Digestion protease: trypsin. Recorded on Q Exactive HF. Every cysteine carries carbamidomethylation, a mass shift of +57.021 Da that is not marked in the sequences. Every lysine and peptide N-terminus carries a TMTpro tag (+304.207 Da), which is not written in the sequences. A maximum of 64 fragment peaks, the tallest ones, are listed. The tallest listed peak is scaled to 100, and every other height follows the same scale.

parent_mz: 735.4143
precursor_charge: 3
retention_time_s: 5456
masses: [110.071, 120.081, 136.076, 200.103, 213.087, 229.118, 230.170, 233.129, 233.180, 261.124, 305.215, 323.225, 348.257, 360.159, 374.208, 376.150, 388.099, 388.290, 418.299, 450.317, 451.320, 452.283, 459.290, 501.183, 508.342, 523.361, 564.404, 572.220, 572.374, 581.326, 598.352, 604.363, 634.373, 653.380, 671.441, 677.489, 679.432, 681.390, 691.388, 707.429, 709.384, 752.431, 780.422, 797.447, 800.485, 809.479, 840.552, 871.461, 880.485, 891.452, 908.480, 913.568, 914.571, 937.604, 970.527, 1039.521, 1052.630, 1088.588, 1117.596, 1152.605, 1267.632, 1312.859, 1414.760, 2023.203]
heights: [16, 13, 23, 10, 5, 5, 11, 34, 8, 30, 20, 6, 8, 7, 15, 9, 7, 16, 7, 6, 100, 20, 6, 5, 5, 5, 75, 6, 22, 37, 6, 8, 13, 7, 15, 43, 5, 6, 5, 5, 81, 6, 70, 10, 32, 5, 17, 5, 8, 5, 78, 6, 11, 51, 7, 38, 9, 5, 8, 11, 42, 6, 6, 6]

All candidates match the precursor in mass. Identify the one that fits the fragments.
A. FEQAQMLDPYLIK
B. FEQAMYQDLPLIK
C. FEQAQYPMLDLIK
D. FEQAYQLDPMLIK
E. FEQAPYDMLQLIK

Selected: A, FEQAQMLDPYLIK.

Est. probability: 0.99
Ions assigned:
120.081,immonium F
136.076,immonium Y
200.103,int. QA
213.087,int. DP
229.118,int. LD
233.129,int. PY-CO
261.124,int. PY
305.215,cleaved tag
360.159,int. MLD
374.208,int. PYL
376.150,int. DPY
451.320,y1
452.283,b1
564.404,y2
581.326,b2
677.489,y3
681.390,a3
709.384,b3
752.431,a4
780.422,b4
840.552,y4
880.485,a5
891.452,b5-NH3
908.480,b5
937.604,y5
1039.521,b6
1052.630,y6
1152.605,b7
1267.632,b8